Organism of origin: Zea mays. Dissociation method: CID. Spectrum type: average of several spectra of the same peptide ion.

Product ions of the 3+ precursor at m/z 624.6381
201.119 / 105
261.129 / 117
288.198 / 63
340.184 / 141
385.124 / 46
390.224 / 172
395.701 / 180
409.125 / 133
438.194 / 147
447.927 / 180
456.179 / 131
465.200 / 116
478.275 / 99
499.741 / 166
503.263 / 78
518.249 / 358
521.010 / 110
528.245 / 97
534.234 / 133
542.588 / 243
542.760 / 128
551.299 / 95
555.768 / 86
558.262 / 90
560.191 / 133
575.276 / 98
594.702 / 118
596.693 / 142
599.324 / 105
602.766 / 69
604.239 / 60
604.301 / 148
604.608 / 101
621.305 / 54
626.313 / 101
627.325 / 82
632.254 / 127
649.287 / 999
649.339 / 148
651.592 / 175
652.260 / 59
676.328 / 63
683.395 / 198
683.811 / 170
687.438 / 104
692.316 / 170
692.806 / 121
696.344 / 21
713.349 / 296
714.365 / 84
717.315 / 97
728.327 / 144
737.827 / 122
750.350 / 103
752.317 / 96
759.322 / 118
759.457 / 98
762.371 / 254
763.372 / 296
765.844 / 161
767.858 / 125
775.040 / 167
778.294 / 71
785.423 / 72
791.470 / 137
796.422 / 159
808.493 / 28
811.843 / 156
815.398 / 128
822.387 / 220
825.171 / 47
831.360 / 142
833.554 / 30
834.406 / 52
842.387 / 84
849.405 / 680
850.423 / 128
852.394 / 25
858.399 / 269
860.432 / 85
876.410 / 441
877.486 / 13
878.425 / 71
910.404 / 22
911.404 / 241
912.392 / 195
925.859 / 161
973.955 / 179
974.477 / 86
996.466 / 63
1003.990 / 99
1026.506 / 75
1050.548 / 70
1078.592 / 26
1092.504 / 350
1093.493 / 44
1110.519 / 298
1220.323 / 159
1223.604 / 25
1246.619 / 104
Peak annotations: 201.119 (a2), 288.198 (y2), 518.249 (y4), 555.768 (b9 2+), 626.313 (b5), 627.325 (b5 isotope), 632.254 (y5-NH3), 649.287 (y5), 683.811 (y11-NH3 2+), 692.316 (y11 2+), 692.806 (y11 2+ isotope), 713.349 (b6), 762.371 (y6), 765.844 (y12 2+), 822.387 (y13 2+), 849.405 (y7), 858.399 (b7-H2O), 876.410 (b7), 996.466 (y8), 1092.504 (b9-H2O), 1093.493 (b9-H2O isotope), 1110.519 (b9), 1223.604 (b10)
Candidates, best first:
- DLLFHSYFSLMDDLR, almost certain, 99%
Calculated monoisotopic mass: 1870.8924 Da
Share of listed intensity explained: 39%
Residues the ladder does not order: D1-L2, L14-R15